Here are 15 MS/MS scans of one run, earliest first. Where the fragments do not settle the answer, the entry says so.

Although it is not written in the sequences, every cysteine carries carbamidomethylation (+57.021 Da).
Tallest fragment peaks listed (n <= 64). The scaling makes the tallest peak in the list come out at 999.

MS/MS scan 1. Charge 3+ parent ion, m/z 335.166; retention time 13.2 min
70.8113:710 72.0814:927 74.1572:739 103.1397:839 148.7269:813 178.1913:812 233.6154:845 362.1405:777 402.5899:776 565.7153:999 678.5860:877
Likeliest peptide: none found

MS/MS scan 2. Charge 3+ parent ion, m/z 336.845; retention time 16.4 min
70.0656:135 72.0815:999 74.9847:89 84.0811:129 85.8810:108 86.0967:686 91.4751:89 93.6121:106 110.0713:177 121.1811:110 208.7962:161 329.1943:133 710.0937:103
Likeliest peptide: STYRTPQR (60%)
Fragment matches:
70.0656 135 imm(P)
72.0815 999 unassigned
74.9847 89 unassigned
84.0811 129 unassigned
85.8810 108 unassigned
86.0967 686 unassigned
91.4751 89 unassigned
93.6121 106 unassigned
110.0713 177 unassigned
121.1811 110 unassigned
208.7962 161 unassigned
329.1943 133 y5++
710.0937 103 unassigned

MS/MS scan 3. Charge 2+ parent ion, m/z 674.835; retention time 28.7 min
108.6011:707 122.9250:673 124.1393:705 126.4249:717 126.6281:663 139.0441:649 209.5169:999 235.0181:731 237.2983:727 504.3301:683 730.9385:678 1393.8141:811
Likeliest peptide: MTSYQSFMILK (50%)
Fragment matches:
108.6011 707 unassigned
122.9250 673 unassigned
124.1393 705 unassigned
126.4249 717 unassigned
126.6281 663 unassigned
139.0441 649 unassigned
209.5169 999 unassigned
235.0181 731 unassigned
237.2983 727 unassigned
504.3301 683 y4
730.9385 678 unassigned
1393.8141 811 unassigned

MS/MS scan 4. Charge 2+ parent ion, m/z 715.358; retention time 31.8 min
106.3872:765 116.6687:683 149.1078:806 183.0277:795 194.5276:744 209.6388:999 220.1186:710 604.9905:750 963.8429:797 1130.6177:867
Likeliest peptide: none found

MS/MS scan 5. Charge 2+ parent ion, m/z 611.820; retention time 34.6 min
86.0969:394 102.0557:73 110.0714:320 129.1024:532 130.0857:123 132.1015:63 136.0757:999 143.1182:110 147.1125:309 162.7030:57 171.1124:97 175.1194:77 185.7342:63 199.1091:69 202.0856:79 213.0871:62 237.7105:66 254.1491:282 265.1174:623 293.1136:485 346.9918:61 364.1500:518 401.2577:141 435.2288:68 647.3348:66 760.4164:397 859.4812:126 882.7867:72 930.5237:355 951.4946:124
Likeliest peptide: YEAVLEENKK (95%)
Fragment matches:
86.0969 394 imm(L/I)
102.0557 73 imm(E)
110.0714 320 unassigned
129.1024 532 y1-H2O
130.0857 123 y1-NH3
132.1015 63 unassigned
136.0757 999 imm(Y)
143.1182 110 int(AV-CO)
147.1125 309 y1
162.7030 57 unassigned
171.1124 97 int(AV)
175.1194 77 unassigned
185.7342 63 unassigned
199.1091 69 unassigned
202.0856 79 unassigned
213.0871 62 unassigned
237.7105 66 unassigned
254.1491 282 unassigned
265.1174 623 a2
293.1136 485 b2
346.9918 61 unassigned
364.1500 518 b3
401.2577 141 unassigned
435.2288 68 unassigned
647.3348 66 y5
760.4164 397 y6
859.4812 126 y7
882.7867 72 unassigned
930.5237 355 y8
951.4946 124 unassigned

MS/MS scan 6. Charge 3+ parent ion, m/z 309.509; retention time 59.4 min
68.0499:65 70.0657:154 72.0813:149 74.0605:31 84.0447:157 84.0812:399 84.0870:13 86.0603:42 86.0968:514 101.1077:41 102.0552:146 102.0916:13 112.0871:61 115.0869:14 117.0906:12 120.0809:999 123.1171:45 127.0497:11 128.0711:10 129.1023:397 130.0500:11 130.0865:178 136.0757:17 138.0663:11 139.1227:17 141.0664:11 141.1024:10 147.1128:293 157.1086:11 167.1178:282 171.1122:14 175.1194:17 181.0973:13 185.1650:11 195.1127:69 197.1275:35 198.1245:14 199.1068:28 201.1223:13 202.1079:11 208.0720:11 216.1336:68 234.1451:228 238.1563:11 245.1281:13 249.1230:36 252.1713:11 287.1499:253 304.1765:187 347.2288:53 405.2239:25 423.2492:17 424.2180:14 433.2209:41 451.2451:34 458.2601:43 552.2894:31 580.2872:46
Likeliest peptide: FRFELSK (80%)
Fragment matches:
68.0499 65 unassigned
70.0657 154 unassigned
72.0813 149 unassigned
74.0605 31 y1++
84.0447 157 imm(E-H2O)
84.0812 399 imm(K-NH3)
84.0870 13 unassigned
86.0603 42 unassigned
86.0968 514 imm(L/I)
101.1077 41 imm(K)
102.0552 146 imm(E)
102.0916 13 unassigned
112.0871 61 imm(R-NH3)
115.0869 14 unassigned
117.0906 12 unassigned
120.0809 999 imm(F)
123.1171 45 unassigned
127.0497 11 unassigned
128.0711 10 unassigned
129.1023 397 y1-H2O
130.0500 11 unassigned
130.0865 178 y1-NH3
136.0757 17 unassigned
138.0663 11 unassigned
139.1227 17 unassigned
141.0664 11 unassigned
141.1024 10 unassigned
147.1128 293 y1
157.1086 11 unassigned
167.1178 282 unassigned
171.1122 14 unassigned
175.1194 17 unassigned
181.0973 13 unassigned
185.1650 11 unassigned
195.1127 69 unassigned
197.1275 35 unassigned
198.1245 14 unassigned
199.1068 28 unassigned
201.1223 13 int(LS)
202.1079 11 unassigned
208.0720 11 unassigned
216.1336 68 y2-H2O
234.1451 228 y2
238.1563 11 unassigned
245.1281 13 unassigned
249.1230 36 unassigned
252.1713 11 unassigned
287.1499 253 b2-NH3
304.1765 187 b2
347.2288 53 y3
405.2239 25 unassigned
423.2492 17 a3
424.2180 14 unassigned
433.2209 41 int(RFE)
451.2451 34 b3
458.2601 43 y4-H2O
552.2894 31 a4
580.2872 46 b4

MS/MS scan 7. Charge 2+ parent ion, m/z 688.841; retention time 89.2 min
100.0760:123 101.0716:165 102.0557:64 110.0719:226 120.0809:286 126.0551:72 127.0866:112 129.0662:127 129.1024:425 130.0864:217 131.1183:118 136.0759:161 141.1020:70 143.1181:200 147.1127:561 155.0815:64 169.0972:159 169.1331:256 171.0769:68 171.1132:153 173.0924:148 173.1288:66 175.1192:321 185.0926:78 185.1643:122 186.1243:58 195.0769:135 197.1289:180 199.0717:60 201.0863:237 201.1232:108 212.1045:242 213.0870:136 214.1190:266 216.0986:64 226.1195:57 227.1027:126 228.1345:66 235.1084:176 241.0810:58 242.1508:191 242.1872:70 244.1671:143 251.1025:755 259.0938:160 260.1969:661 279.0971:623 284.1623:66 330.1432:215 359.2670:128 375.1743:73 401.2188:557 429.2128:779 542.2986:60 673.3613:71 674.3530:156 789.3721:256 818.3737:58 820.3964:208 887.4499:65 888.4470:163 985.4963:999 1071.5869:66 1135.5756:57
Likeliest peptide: DYIPVDQEELR (90%)
Fragment matches:
100.0760 123 unassigned
101.0716 165 imm(Q)
102.0557 64 imm(E)
110.0719 226 unassigned
120.0809 286 unassigned
126.0551 72 unassigned
127.0866 112 unassigned
129.0662 127 unassigned
129.1024 425 unassigned
130.0864 217 unassigned
131.1183 118 unassigned
136.0759 161 imm(Y)
141.1020 70 unassigned
143.1181 200 unassigned
147.1127 561 unassigned
155.0815 64 unassigned
169.0972 159 unassigned
169.1331 256 unassigned
171.0769 68 unassigned
171.1132 153 unassigned
173.0924 148 unassigned
173.1288 66 unassigned
175.1192 321 y1
185.0926 78 unassigned
185.1643 122 unassigned
186.1243 58 unassigned
195.0769 135 unassigned
197.1289 180 unassigned
199.0717 60 unassigned
201.0863 237 unassigned
201.1232 108 unassigned
212.1045 242 unassigned
213.0870 136 unassigned
214.1190 266 unassigned
216.0986 64 unassigned
226.1195 57 unassigned
227.1027 126 unassigned
228.1345 66 unassigned
235.1084 176 unassigned
241.0810 58 unassigned
242.1508 191 unassigned
242.1872 70 unassigned
244.1671 143 unassigned
251.1025 755 a2
259.0938 160 unassigned
260.1969 661 unassigned
279.0971 623 b2
284.1623 66 unassigned
330.1432 215 unassigned
359.2670 128 unassigned
375.1743 73 unassigned
401.2188 557 unassigned
429.2128 779 unassigned
542.2986 60 unassigned
673.3613 71 unassigned
674.3530 156 y5
789.3721 256 y6
818.3737 58 unassigned
820.3964 208 unassigned
887.4499 65 unassigned
888.4470 163 y7
985.4963 999 y8
1071.5869 66 unassigned
1135.5756 57 unassigned

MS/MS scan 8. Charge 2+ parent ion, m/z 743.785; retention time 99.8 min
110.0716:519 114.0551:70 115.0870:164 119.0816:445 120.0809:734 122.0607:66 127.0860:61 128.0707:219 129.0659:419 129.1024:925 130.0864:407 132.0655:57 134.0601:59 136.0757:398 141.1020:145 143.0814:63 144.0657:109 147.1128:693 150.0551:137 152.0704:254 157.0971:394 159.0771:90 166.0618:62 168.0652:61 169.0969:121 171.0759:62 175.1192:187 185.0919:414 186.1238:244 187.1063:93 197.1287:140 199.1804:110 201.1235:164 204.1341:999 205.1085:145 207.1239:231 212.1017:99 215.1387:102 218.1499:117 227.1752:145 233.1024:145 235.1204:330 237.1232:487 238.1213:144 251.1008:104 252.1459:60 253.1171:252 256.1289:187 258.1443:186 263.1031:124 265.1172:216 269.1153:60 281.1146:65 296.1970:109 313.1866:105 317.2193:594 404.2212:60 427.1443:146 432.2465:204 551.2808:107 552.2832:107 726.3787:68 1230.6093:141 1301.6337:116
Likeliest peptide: no confident match

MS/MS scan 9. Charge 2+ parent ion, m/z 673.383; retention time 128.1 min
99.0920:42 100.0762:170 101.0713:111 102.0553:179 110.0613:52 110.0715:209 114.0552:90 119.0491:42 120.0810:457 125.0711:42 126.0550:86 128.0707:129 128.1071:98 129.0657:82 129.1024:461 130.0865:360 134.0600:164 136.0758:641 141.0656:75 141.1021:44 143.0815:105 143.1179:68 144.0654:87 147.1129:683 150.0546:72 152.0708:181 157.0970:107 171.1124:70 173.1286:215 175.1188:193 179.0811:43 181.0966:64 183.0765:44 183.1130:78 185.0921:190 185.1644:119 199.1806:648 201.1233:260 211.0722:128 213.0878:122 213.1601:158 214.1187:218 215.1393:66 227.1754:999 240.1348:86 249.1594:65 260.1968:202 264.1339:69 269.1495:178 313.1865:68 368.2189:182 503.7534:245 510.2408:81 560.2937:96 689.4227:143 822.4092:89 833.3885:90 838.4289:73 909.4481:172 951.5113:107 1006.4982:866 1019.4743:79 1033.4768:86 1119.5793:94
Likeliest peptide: ILLPSCSSLISR (70%)
Fragment matches:
99.0920 42 unassigned
100.0762 170 unassigned
101.0713 111 unassigned
102.0553 179 unassigned
110.0613 52 unassigned
110.0715 209 unassigned
114.0552 90 unassigned
119.0491 42 unassigned
120.0810 457 unassigned
125.0711 42 unassigned
126.0550 86 unassigned
128.0707 129 unassigned
128.1071 98 unassigned
129.0657 82 unassigned
129.1024 461 unassigned
130.0865 360 unassigned
134.0600 164 unassigned
136.0758 641 unassigned
141.0656 75 unassigned
141.1021 44 unassigned
143.0815 105 unassigned
143.1179 68 unassigned
144.0654 87 unassigned
147.1129 683 unassigned
150.0546 72 unassigned
152.0708 181 unassigned
157.0970 107 unassigned
171.1124 70 unassigned
173.1286 215 unassigned
175.1188 193 y1
179.0811 43 unassigned
181.0966 64 unassigned
183.0765 44 unassigned
183.1130 78 unassigned
185.0921 190 unassigned
185.1644 119 unassigned
199.1806 648 a2
201.1233 260 unassigned
211.0722 128 unassigned
213.0878 122 unassigned
213.1601 158 unassigned
214.1187 218 unassigned
215.1393 66 unassigned
227.1754 999 b2
240.1348 86 unassigned
249.1594 65 unassigned
260.1968 202 unassigned
264.1339 69 unassigned
269.1495 178 unassigned
313.1865 68 unassigned
368.2189 182 unassigned
503.7534 245 y9++
510.2408 81 unassigned
560.2937 96 y10++
689.4227 143 unassigned
822.4092 89 y7
833.3885 90 unassigned
838.4289 73 unassigned
909.4481 172 y8
951.5113 107 unassigned
1006.4982 866 y9
1019.4743 79 unassigned
1033.4768 86 unassigned
1119.5793 94 y10

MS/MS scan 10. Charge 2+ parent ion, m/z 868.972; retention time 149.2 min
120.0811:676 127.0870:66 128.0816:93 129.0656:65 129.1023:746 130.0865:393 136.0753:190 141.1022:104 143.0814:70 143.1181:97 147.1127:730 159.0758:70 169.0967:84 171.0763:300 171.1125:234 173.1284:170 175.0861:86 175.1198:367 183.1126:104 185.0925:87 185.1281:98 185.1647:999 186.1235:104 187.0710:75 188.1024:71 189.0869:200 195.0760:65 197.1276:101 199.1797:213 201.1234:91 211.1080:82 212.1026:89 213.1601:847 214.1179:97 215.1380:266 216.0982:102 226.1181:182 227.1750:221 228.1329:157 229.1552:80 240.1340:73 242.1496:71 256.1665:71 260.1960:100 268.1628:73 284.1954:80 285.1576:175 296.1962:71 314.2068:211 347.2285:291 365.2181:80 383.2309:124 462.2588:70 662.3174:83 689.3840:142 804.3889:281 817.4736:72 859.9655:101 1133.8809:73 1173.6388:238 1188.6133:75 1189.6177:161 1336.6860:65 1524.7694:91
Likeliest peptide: none found

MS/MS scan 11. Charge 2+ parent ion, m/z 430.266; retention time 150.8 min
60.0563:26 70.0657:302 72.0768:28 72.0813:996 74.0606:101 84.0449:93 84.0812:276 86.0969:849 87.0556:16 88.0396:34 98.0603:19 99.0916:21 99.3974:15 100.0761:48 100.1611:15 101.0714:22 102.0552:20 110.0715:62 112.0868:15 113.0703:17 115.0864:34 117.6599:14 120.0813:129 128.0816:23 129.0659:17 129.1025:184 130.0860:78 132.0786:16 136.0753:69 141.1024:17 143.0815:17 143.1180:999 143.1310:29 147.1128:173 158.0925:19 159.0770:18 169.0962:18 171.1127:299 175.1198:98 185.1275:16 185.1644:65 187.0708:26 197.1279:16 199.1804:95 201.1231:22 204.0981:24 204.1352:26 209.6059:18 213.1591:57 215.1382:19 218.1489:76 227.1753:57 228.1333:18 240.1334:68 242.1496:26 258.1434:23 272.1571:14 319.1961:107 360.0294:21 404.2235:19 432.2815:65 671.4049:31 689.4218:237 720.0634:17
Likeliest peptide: no confident match

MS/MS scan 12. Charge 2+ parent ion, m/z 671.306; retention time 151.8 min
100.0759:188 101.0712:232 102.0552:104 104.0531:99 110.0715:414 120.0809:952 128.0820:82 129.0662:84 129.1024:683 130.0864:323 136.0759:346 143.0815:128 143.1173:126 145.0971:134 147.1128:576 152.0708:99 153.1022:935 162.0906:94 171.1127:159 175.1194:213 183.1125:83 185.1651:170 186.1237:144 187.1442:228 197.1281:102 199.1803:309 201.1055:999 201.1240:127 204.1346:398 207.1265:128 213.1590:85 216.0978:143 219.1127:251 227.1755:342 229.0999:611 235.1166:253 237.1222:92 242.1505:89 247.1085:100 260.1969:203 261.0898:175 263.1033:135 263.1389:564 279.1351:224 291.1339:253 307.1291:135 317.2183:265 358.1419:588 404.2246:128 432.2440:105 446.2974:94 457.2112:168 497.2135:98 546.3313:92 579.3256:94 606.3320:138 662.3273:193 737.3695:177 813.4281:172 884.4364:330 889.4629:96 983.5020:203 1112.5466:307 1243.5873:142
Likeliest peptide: no reliable match

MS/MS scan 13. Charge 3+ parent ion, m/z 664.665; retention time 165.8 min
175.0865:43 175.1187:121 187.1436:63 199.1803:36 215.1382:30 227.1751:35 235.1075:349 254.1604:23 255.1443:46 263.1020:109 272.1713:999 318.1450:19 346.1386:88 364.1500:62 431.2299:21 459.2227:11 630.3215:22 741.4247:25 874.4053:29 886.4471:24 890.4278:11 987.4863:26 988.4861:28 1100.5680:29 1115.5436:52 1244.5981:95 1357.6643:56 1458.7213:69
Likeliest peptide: DFTLEQLRPFDGVSDPR (90%)
Fragment matches:
175.0865 43 unassigned
175.1187 121 y1
187.1436 63 int(TL-CO)
199.1803 36 unassigned
215.1382 30 int(TL)
227.1751 35 unassigned
235.1075 349 a2
254.1604 23 y2-H2O
255.1443 46 y2-NH3
263.1020 109 b2
272.1713 999 y2
318.1450 19 unassigned
346.1386 88 b3-H2O
364.1500 62 b3
431.2299 21 unassigned
459.2227 11 b4-H2O
630.3215 22 y6
741.4247 25 unassigned
874.4053 29 y8-H2O
886.4471 24 unassigned
890.4278 11 unassigned
987.4863 26 unassigned
988.4861 28 unassigned
1100.5680 29 b9
1115.5436 52 unassigned
1244.5981 95 unassigned
1357.6643 56 unassigned
1458.7213 69 unassigned

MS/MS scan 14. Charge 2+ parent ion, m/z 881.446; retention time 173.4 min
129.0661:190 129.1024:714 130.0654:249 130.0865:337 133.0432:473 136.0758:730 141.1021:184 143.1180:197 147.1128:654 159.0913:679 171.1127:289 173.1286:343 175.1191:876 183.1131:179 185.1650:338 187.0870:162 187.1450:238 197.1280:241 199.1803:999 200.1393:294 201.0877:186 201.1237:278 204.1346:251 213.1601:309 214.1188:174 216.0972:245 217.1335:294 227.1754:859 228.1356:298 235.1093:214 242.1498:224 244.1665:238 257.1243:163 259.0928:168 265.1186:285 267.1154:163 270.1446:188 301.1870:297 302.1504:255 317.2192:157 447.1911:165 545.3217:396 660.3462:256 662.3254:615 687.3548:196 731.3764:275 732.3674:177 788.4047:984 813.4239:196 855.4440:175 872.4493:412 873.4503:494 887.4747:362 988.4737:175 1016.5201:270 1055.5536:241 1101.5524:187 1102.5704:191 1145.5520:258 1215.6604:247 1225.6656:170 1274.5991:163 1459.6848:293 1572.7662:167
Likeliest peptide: no reliable match

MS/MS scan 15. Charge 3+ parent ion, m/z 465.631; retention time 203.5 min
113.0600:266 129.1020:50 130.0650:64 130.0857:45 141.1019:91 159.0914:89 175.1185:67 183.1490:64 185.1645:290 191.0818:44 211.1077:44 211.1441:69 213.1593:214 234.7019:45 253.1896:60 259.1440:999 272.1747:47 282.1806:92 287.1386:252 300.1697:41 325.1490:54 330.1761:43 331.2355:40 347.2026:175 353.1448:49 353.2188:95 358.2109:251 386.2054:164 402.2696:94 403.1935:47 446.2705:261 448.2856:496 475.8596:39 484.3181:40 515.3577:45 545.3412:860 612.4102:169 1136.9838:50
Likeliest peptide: none found

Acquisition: Sample species: Taeniopygia guttata. Conditions of this sample: run type: fraction series; extract: RIPA buffer protein extract, SDS-PAGE in-gel tryptic digest. The digesting enzyme was trypsin. The peptide ions were fragmented by HCD; the mass spectrometer was Q Exactive.